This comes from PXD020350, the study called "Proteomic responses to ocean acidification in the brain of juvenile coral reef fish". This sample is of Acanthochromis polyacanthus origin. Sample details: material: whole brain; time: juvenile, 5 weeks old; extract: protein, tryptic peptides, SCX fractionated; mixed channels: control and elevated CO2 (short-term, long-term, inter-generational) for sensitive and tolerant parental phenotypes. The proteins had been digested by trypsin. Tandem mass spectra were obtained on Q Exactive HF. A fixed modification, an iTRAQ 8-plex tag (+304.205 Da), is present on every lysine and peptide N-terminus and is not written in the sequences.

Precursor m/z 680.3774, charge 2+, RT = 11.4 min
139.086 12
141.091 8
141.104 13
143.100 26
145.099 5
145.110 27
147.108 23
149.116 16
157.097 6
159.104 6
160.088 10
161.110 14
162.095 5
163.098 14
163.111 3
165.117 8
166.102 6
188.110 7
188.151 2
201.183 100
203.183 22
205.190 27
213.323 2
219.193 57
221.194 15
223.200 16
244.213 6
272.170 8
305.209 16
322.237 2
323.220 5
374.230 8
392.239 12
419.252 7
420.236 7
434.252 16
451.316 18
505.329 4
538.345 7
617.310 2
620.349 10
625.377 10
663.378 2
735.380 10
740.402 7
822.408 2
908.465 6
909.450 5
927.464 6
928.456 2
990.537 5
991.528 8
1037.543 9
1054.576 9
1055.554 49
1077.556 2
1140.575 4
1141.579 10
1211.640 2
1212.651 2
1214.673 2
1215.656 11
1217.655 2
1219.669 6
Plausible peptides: {"SLDDSSK": "90%"}
Modifications: only the fixed ones
Calculated monoisotopic mass: 1358.7503 Da
Precursor error: -7.4 ppm
Share of listed intensity explained: 13%
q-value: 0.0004
Source protein: Lamin B1 (A0A3Q1GBL5)
Residues: 91-97
Precursor neutral mass: 1358.740 Da
Order not shown by the fragments: none
Fragment annotation: tag ion = 305.21 | b1 = 392.24 | y1 = 451.32 | b2 = 505.33 | y2 = 538.35 | b3 = 620.35 | y3 = 625.38 | b4 = 735.38 | y4 = 740.40 | b5 = 822.41 | b6 = 909.45